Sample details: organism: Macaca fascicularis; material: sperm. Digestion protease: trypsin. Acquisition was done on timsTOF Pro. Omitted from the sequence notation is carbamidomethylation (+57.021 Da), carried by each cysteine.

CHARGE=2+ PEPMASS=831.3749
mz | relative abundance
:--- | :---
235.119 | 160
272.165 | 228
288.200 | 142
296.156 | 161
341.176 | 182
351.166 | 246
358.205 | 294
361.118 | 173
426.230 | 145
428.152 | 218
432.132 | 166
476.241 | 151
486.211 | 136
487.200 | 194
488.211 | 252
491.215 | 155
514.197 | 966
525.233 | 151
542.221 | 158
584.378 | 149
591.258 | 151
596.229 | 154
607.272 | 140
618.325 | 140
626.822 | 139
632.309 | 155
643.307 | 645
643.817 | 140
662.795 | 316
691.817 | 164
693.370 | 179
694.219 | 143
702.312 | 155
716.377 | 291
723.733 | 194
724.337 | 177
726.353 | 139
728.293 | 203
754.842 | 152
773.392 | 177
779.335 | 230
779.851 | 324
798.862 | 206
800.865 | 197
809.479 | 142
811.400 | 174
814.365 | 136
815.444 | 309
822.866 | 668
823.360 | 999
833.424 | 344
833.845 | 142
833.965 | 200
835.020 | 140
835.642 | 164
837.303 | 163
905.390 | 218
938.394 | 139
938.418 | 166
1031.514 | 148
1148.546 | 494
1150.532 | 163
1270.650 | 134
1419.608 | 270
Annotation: 358.205 y3 +NPK; 938.418 y7; 1148.546 y9 +PI; 643.307 y10²⁺ +H; 514.197 b4; 724.337 b6 +PI; 596.229 b9²⁺ +FCC; 341.176 y3-NH3; 691.817 y11-H2O²⁺; 822.866 p-NH3²⁺
Hits: {"NFDHPIFCCLNPK": 0.90}
Mods: only the fixed ones
Molecular formula: C74H108N20O20S2
Precursor error: -8.3 ppm
Intensity explained: 27%
Observed mass: 1660.735 Da
Residues whose order the peaks leave open: N1-D3, P5-I6, F7-C9, N11-K13